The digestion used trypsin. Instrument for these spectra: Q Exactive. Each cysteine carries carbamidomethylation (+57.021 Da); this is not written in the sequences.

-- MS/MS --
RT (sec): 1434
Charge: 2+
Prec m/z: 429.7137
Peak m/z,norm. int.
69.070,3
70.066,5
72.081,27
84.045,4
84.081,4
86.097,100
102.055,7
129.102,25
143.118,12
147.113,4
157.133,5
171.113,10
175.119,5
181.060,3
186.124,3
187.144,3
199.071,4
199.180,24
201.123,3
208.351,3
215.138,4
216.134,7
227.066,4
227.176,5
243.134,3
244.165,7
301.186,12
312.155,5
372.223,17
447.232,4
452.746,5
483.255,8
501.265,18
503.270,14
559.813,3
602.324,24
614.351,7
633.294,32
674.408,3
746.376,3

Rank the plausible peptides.
1) EDIEAGPK (0.99)

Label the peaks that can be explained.
70.066  imm(P)
84.045  imm(E-H2O)
84.081  imm(K-NH3)
86.097  imm(L/I)
102.055  a1
129.102  y1-H2O
147.113  y1
215.138  int(IE-CO)
227.066  b2-H2O
243.134  int(IE)
244.165  y2
301.186  y3
372.223  y4
483.255  y5-H2O
501.265  y5
614.351  y6

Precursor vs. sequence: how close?
With a calculated m/z of 429.7138, the error comes to -0.3 ppm.

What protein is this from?
Threonine synthase (RAM_34305, A0A9R0P324), residues 58 to 65.

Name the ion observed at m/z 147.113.
At m/z 147.113: y1, corresponding to the last residue (K), charge 1+.